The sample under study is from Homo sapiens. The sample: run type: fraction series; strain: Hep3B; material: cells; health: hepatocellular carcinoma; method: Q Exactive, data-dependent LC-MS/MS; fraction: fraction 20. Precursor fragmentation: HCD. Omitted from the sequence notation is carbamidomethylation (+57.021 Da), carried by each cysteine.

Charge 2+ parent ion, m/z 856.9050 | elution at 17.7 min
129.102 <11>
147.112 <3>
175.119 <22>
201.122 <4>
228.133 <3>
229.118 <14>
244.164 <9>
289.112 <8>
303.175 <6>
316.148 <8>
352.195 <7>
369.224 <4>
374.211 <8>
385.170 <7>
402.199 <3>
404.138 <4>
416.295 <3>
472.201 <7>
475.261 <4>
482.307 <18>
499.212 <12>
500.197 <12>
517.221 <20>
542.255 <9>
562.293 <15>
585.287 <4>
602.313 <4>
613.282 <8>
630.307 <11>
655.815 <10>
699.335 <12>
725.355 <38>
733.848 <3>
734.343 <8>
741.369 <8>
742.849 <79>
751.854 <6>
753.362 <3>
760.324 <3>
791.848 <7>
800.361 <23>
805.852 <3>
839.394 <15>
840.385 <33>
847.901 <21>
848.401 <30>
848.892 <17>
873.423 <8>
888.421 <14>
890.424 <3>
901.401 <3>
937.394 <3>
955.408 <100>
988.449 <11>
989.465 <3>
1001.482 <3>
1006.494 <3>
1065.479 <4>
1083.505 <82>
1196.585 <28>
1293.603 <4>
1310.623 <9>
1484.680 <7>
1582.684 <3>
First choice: IDSSNLKDDYSTAQR (0.99)
PTMs: none
Share of listed intensity explained: 83%
Species: Homo sapiens
Order not fixed by the main ion series: none
Annotation:
y1 175.119
a2 201.122
internal NL 228.133
b2 229.118
internal SSN 289.112
y2 303.175
b3 316.148
y3 374.211
b4-18 385.170
internal SSNL 402.199
internal DSSN 404.138
y4 475.261
b5-18 499.212
b5-17 500.197
b5 517.221
y9^2+ 542.255
y5 562.293
a6 602.313
b6-17 613.282
b6 630.307
y11^2+ 655.815
y12^2+ 699.335
y6 725.355
y13-18^2+ 733.848
y13-17^2+ 734.343
b7-17 741.369
y13^2+ 742.849
y14-17^2+ 791.848
y14^2+ 800.361
y7 840.385
p-18^2+ 847.901
p-17^2+ 848.401
b8 873.423
y8-18 937.394
y8 955.408
b9 988.449
y9-18 1065.479
y9 1083.505
y10 1196.585
y11-17 1293.603
y11 1310.623
y13 1484.680
y14-17 1582.684